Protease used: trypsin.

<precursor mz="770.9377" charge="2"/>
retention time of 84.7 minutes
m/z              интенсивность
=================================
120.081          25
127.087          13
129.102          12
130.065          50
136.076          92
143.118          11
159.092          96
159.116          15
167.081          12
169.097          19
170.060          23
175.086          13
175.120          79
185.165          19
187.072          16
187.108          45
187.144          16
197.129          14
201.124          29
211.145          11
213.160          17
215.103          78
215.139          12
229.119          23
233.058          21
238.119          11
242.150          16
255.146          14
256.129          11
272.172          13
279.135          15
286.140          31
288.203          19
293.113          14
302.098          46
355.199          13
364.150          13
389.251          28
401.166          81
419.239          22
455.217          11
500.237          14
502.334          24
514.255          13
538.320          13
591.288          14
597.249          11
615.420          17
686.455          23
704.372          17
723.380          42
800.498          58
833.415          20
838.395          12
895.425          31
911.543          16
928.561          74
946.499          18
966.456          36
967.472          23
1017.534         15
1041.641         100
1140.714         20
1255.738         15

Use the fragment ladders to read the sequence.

Charge 2+ and m/z 770.9377 put the neutral mass of the precursor at 1539.861 Da.

Here is the y series, read from the C-terminus and starting from water plus a proton (19.018):
y1 175.120: +156.102 = R
y2 288.203: +113.083 = L/I
y3 389.251: +101.048 = T
y4 502.334: +113.083 = L/I
y5 615.420: +113.086 = L/I
y6 686.455: +71.035 = A
y7 800.498: +114.043 = N
y8 928.561: +128.063 = Q
y9 1041.641: +113.080 = L/I
y10 1140.714: +99.073 = V
y11 1255.738: +115.024 = D
From the final y ion to the whole peptide (MH+): 285.13 = a gap consistent with E + R, or V + W

Beginning at a proton (1.007), read the b ions from the N-terminus:
b2 215.103: +214.096 = a gap consistent with D + V
b3 286.140: +71.037 = A
b4 401.166: +115.026 = D
b5 500.237: +99.071 = V

Result: <gap 214.096>ADVLQNALLTLR, incomplete where a mass is shown. L = Leu or Ile.

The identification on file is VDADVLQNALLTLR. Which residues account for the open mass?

VD weighs 214.095, for the gap of 214.096.
Calculated mass 1539.862 Da; observed 1539.861 Da.

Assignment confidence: 99%
Peak labels: y1 at 175.12, y2 at 288.20, y3 at 389.25, y4 at 502.33, y5 at 615.42, y6 at 686.46, y7 at 800.50, y8 at 928.56, y9 at 1041.64, y10 at 1140.71, y11 at 1255.74, b2 at 215.10, b3 at 286.14, b4 at 401.17, b5 at 500.24, y8-NH3 at 911.54, b8-NH3 at 838.40, a2 at 187.11, int(VL-CO) at 185.17, int(DA) at 187.07, int(LT-CO) at 187.14, int(LT-H2O) at 197.13, int(VL) at 213.16, int(LT) at 215.14, int(LQ) at 242.15, int(DAD) at 302.10
Likely also present: DLYEAIELGDFPR, 2+, precursor 769.38. Ions: b2 at 229.12, y2 at 272.17, y3 at 419.24, y5 at 591.29, y6 at 704.37, y7 at 833.42, y8 at 946.50, y9 at 1017.53